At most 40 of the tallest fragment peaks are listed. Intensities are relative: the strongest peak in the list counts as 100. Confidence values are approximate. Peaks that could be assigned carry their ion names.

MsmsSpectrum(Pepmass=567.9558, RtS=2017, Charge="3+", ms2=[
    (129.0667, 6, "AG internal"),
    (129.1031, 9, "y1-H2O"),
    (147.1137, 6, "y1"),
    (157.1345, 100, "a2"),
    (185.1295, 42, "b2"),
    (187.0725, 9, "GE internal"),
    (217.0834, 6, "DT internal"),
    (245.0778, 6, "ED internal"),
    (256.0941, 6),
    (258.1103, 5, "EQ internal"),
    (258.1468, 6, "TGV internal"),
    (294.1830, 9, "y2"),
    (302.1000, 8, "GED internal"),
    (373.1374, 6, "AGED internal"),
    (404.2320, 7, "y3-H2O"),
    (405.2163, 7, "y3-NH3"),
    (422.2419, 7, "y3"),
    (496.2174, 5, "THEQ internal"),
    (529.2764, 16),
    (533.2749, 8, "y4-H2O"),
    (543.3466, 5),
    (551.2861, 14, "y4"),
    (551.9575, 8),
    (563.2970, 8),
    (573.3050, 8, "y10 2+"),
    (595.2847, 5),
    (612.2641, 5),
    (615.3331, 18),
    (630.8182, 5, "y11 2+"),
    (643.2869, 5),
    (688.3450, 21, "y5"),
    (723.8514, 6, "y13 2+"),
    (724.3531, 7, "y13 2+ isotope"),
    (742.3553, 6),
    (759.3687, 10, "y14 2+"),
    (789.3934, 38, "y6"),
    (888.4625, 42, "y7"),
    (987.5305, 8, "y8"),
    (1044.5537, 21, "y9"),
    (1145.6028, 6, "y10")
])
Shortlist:
  ALAGEDTGVVTHEQFK, almost certain
PTMs: none
Molecular formula: C74H116N20O26
Calculated mass: 1700.8370 Da
Mass error: +5.1 ppm
Matched intensity: 84%
Cleavages seen: 13 of 15
Source protein: Serine/threonine-protein kinase PAK 6 (PAK6, Q9NQU5)
Protein positions: 376-391
Organism: Homo sapiens

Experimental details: Sample species: Homo sapiens. Peptide fragmentation: HCD.